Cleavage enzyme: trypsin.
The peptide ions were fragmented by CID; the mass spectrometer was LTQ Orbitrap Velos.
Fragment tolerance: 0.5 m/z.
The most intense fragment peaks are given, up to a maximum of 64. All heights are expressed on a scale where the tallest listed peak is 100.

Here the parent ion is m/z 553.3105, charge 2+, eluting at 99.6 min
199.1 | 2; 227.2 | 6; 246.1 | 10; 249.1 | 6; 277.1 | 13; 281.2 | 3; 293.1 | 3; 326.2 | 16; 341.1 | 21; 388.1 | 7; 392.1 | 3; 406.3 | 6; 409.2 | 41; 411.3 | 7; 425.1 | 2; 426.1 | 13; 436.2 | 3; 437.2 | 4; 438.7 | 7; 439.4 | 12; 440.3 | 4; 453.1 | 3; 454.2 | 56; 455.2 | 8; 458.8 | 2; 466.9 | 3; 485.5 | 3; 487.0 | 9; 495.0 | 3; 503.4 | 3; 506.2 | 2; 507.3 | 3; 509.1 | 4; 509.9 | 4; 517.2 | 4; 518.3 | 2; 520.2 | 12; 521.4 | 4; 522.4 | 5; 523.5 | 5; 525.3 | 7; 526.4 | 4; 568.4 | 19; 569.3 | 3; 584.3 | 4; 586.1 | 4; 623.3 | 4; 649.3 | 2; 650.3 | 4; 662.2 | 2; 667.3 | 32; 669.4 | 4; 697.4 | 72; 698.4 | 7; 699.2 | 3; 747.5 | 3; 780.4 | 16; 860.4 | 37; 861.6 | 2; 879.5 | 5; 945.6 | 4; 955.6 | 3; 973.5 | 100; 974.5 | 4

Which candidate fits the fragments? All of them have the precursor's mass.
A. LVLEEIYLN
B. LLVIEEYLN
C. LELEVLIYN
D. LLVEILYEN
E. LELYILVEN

Selected: B, LLVIEEYLN. Number of matched b and y ions: 10 for A, 12 for B, 6 for C, 8 for D and 1 for E.

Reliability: high, 99%
Fragment matches: 199.1: a2, 227.2: b2, 246.1: y2, 326.2: b3, 392.1: y3-NH3, 409.2: y3, 411.3: a4, 439.4: b4, 440.3: b4 13C, 520.2: y4-H2O, 521.4: y4-H2O 13C, 568.4: b5, 569.3: b5 13C, 649.3: y5-H2O, 650.3: y5-NH3, 667.3: y5, 669.4: a6, 697.4: b6, 698.4: b6 13C, 780.4: y6, 860.4: b7, 861.6: b7 13C, 879.5: y7, 955.6: b8-H2O, 973.5: b8